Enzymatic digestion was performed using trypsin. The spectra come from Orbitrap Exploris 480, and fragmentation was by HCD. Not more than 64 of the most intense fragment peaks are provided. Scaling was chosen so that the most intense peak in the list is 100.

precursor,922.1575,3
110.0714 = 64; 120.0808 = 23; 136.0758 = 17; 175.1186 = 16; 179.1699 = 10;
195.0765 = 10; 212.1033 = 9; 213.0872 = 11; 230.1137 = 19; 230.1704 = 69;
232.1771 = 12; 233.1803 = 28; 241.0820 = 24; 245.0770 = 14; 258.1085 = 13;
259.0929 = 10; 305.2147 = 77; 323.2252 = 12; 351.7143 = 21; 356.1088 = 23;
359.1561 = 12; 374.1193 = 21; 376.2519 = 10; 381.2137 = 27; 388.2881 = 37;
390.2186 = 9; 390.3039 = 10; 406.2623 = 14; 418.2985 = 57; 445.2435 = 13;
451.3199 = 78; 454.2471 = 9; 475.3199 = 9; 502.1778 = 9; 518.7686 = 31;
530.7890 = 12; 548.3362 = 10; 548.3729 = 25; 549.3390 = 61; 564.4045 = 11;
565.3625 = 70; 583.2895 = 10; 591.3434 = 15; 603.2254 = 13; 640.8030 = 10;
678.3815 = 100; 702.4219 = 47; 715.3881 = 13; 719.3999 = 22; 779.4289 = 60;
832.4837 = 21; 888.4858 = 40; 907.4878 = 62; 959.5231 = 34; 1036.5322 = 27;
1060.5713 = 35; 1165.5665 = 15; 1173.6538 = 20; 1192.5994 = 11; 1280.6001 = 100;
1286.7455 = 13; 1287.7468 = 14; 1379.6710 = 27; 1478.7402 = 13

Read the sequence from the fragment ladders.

The precursor's neutral mass is 2763.451 Da, given m/z 922.1575 and charge 3+.

y ladder as read from the C-terminus, with water plus a proton (19.018) as the base:
y1 451.3199: +432.3021 = K(+304.21)
y2 565.3625: +114.0426 = N
y3 702.4219: +137.0594 = H
y(n) 888.4858: +186.0639 = a gap consistent with W, or A + D, or E + G
y(n) 959.5231: +71.0373 = A
y(n) 1060.5713: +101.0482 = T
y(n) 1173.6538: +113.0825 = L/I
y(n) 1286.7455: +113.0917 = L/I
The gap from the last y ion to the whole peptide (MH+) is 1477.71, which corresponds to a gap of unknown composition

Start at 1.007 (a proton) and follow the b series from the N-terminus:
b1 418.2985: +417.2912 = L/I with the terminal +304.21
b2 549.3390: +131.0405 = M
b3 678.3815: +129.0425 = E
b4 779.4289: +101.0474 = T
b5 907.4878: +128.0589 = Q
b6 1036.5322: +129.0444 = E
b7 1165.5665: +129.0343 = E
b8 1280.6001: +115.0336 = D
b9 1379.6710: +99.0709 = V
b10 1478.7402: +99.0692 = V

From these steps alone: [TMTpro]-LMETQEEDVVLLTA[186.0639]HNK[TMTpro]. I and L are not distinguished.

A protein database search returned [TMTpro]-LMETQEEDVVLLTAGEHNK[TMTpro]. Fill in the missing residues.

GE accounts for the 186.0639 gap (calc. 186.064).
The peptide's calculated mass is 2763.461 Da.

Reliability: 99%
What each peak is: b8 = 1280.6001 | b3 = 678.3815 | y1 = 451.3199 | tag ion = 305.2147 | y2 = 565.3625 | immonium H = 110.0714 | b5 = 907.4878 | b2 = 549.3390 | b4 = 779.4289 | b1 = 418.2985 | y3 = 702.4219 | y5 = 888.4858 | y7 = 1060.5713 | y6 = 959.5231 | b6 = 1036.5322 | b9 = 1379.6710 | int EE-H2O = 241.0820 | int EED-H2O = 356.1088 | int EED = 374.1193 | y3(2+) = 351.7143 | y8 = 1173.6538 | int TQ = 230.1137 | b7 = 1165.5665 | y9+i = 1287.7468 | int ED = 245.0770 | int QE = 258.1085 | y9 = 1286.7455 | b10 = 1478.7402 | int ETQ = 359.1561 | y7(2+) = 530.7890 | int EE = 259.0929 | a1 = 390.3039 | y2-NH3 = 548.3362 | int QEED = 502.1778 | int TQ-H2O = 212.1033